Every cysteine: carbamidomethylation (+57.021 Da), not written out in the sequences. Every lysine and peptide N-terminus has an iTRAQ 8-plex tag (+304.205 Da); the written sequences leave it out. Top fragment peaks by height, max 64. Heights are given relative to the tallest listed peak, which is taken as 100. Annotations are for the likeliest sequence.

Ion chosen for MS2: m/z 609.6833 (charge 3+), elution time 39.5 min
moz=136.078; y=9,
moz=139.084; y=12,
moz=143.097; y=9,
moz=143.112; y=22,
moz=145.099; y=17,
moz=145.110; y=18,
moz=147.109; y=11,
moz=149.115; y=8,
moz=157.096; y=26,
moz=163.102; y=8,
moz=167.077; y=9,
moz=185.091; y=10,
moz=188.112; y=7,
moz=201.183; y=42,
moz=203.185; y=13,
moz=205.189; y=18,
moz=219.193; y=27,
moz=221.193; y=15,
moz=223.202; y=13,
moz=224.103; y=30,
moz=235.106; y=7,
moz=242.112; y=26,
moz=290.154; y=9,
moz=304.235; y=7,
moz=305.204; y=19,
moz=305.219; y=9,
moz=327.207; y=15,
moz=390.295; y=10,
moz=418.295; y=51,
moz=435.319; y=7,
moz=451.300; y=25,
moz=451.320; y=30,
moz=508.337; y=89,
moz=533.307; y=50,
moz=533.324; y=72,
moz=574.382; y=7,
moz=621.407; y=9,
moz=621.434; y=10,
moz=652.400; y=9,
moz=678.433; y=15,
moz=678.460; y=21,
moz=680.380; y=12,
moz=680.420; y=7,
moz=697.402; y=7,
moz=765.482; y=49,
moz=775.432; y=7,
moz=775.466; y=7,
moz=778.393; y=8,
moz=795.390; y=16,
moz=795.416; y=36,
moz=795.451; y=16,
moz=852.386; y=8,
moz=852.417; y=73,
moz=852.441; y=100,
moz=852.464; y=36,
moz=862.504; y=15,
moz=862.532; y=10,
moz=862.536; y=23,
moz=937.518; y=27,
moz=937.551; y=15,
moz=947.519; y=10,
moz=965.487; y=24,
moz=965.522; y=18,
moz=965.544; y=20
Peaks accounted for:
| m/z | ion |
|---|---|
| 451.320 | y1+ +K |
| 508.337 | y2+ +G |
| 621.434 | y3+ +I |
| 678.433 | y4+ +G |
| 765.482 | y5+ +S |
| 862.532 | y6+ +P |
| 418.295 | b1+ +L |
| 533.324 | b2+ +D |
| 680.380 | b3+ +F |
| 795.416 | b4+ +D |
| 852.441 | b5+ +G |
| 965.522 | b6+ +L |
| 947.519 | b6-H2O+ |
| 390.295 | a1+ |
| 652.400 | a3+ |
| 224.103 | int PSG-H2O |
| 242.112 | int PSG |
Sequences that fit:
1. LDFDGLPSGIGK | high
PTMs: only the fixed ones | Molecular formula: C69[13C]14H135N19[15N]2O24 | Mass error: -6.5 ppm | Bonds covered: 11 of 11 | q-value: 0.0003 | Measured neutral mass: 1826.028 Da | Order not fixed by the main ion series: none

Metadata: Source species: Felis catus. Sample conditions: time: 7 days post-infection. The peptides result from digestion with trypsin. Recorded on TripleTOF 5600.